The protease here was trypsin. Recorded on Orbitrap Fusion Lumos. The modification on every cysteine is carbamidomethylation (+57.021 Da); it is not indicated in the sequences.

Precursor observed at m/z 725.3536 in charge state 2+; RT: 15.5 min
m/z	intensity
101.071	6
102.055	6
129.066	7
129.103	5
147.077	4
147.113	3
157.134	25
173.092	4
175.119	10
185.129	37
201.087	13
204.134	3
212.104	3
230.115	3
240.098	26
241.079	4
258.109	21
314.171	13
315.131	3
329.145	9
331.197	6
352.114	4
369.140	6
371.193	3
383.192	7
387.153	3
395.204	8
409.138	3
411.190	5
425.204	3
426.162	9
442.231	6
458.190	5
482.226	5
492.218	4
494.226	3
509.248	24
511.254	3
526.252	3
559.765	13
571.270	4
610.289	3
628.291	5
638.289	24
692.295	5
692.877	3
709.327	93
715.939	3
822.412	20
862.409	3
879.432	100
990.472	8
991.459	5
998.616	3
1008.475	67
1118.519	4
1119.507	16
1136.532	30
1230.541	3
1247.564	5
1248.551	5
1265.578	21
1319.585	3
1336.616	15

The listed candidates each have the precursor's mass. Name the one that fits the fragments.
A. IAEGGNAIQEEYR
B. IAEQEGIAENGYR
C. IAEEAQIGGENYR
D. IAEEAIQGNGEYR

It is B, IAEQEGIAENGYR.

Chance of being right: 99%
Peak identities: 175.119: y1 +R; 395.204: y3 +GY; 509.248: y4 +N; 638.289: y5 +E; 709.327: y6 +A; 822.412: y7 +I; 879.432: y8 +G; 1008.475: y9 +E; 1136.532: y10 +Q; 1265.578: y11 +E; 1336.616: y12 +A; 185.129: b2 +IA; 314.171: b3 +E; 442.231: b4 +Q; 571.270: b5 +E; 628.291: b6 +G; 492.218: y4-NH3; 692.295: y6-NH3; 862.409: y8-NH3; 990.472: y9-H2O; 1118.519: y10-H2O; 1119.507: y10-NH3; 559.765: y10-H2O(2+); 1247.564: y11-H2O; 1248.551: y11-NH3; 1319.585: y12-NH3; 425.204: b4-NH3; 610.289: b6-H2O; 157.134: a2; 173.092: int(AE-CO); 201.087: int(AE); 230.115: int(EQ-CO); 240.098: int(EQ-H2O); 258.109: int(EQ); 315.131: int(QEG); 329.145: int(AEQ); 369.140: int(EQE-H2O); 371.193: int(EGIA); 387.153: int(EQE); 458.190: int(AEQE); 101.071: imm(Q); 102.055: imm(E)